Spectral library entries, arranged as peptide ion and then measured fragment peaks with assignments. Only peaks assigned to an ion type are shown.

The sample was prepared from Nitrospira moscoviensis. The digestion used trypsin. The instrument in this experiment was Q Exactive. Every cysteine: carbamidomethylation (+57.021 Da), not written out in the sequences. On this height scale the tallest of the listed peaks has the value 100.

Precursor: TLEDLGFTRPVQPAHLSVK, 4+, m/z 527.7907
-----
(825.471, 5.7%) "y15++",
(768.932, 22.3%) "y14++",
(760.418, 4.8%) "y14-NH3++",
(751.442, 15.5%) "y7",
(740.924, 5.9%) "y13++ isotope",
(740.419, 4.8%) "y13++",
(666.886, 6.2%) "y12++",
(658.370, 3.1%) "y12-NH3++",
(654.389, 2.7%) "y6",
(583.352, 6.5%) "y5",
(506.265, 5.2%) "int. PAHLS",
(493.272, 2.4%) "int. PVQPA",
(462.243, 3.0%) "int. GFTR",
(446.297, 6.1%) "y4",
(419.239, 4.9%) "int. PAHL",
(376.225, 3.4%) "y7++",
(358.160, 3.3%) "int. LED",
(340.148, 6.5%) "int. LED-H2O",
(333.211, 8.2%) "y3",
(306.153, 3.7%) "int. PAH",
(245.076, 12.7%) "int. ED",
(243.133, 2.5%) "int. LE",
(229.117, 3.4%) "int. DL",
(227.065, 10.2%) "int. ED-H2O",
(217.081, 4.7%) "int. ED-CO",
(215.138, 17.0%) "b2",
(201.122, 14.4%) "int. LS",
(197.128, 3.4%) "b2-H2O",
(187.143, 100.0%) "a2",
(169.096, 5.6%) "int. PA",
(147.112, 9.6%) "y1"
-----
Match probability: 99%

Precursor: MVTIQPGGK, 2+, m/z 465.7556
-----
(700.390, 18.5%) "y7",
(599.353, 6.9%) "y6",
(469.237, 13.5%) "y5-NH3",
(358.206, 88.7%) "y4",
(231.114, 17.4%) "b2",
(203.120, 100.0%) "a2",
(187.106, 33.3%) "y2-NH3",
(147.112, 8.1%) "y1",
(129.102, 36.1%) "y1-H2O",
(104.053, 55.1%) "immonium M",
(101.071, 20.4%) "immonium Q",
(86.097, 50.0%) "immonium L/I",
(84.081, 14.7%) "immonium K-NH3",
(84.045, 10.0%) "immonium Q-NH3",
(74.060, 38.3%) "immonium T",
(72.081, 80.3%) "immonium V",
(70.065, 47.2%) "immonium P"
-----
Match probability: 98%

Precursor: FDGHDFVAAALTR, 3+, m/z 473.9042
-----
(818.333, 7.3%) "b7",
(719.271, 13.9%) "b6",
(691.278, 8.5%) "a6",
(602.360, 38.5%) "y6",
(572.203, 15.3%) "b5",
(531.325, 28.5%) "y5",
(460.285, 22.0%) "y4",
(457.181, 8.7%) "b4",
(425.139, 6.8%) "int. DGHD",
(389.248, 21.2%) "y3",
(310.112, 7.6%) "int. DGH",
(276.166, 14.4%) "y2",
(259.139, 11.5%) "y2-NH3",
(235.106, 8.6%) "a2",
(175.118, 34.7%) "y1",
(158.092, 8.4%) "y1-NH3",
(120.080, 100.0%) "immonium F",
(110.071, 36.2%) "immonium H"
-----
Match probability: 99%

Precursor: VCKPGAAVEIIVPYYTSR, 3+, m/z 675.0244
-----
(1025.541, 12.2%) "b10",
(998.532, 11.7%) "y8",
(912.456, 19.9%) "b9",
(885.439, 27.7%) "y7",
(786.374, 100.0%) "y6",
(689.322, 10.0%) "y5",
(684.351, 5.4%) "b7",
(526.264, 16.6%) "y4",
(525.268, 6.8%) "int. PGAAVE",
(456.731, 18.6%) "b9++",
(393.692, 14.4%) "y6++",
(363.197, 5.6%) "y3",
(245.125, 5.1%) "y2-NH3",
(226.118, 6.1%) "int. PGA",
(175.118, 28.1%) "y1"
-----
Match probability: 99%

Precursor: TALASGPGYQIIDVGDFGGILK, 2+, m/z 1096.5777
-----
(1835.942, 13.1%) "y18",
(1748.905, 15.7%) "y17",
(1692.889, 30.2%) "y16 isotope",
(1691.895, 26.2%) "y16",
(1537.814, 13.2%) "y14",
(1374.763, 22.9%) "y13",
(1357.733, 32.7%) "y13-NH3",
(1246.699, 61.1%) "y12",
(1133.615, 86.7%) "y11",
(1020.530, 93.0%) "y10",
(905.505, 88.8%) "y9",
(846.442, 11.2%) "y16++",
(806.436, 87.9%) "y8",
(749.415, 16.5%) "y7",
(672.371, 16.5%) "int. PGYQII",
(637.332, 14.4%) "b8-H2O",
(634.390, 100.0%) "y6",
(559.284, 32.5%) "int. PGYQI",
(487.321, 42.1%) "y5",
(483.254, 19.3%) "b6-H2O",
(446.201, 57.7%) "int. PGYQ",
(430.301, 15.9%) "y4",
(357.211, 15.0%) "b4",
(318.144, 21.5%) "int. PGY",
(313.149, 14.9%) "int. ASGP",
(299.133, 36.4%) "int. SGPG",
(292.128, 18.6%) "int. YQ",
(286.174, 80.3%) "b3",
(268.164, 13.1%) "b3-H2O",
(260.196, 40.4%) "y2",
(228.132, 13.5%) "int. GGI",
(212.102, 18.1%) "int. GPG",
(185.128, 22.3%) "int. AL",
(173.091, 94.0%) "b2",
(155.081, 30.7%) "b2-H2O"
-----
Match probability: 99%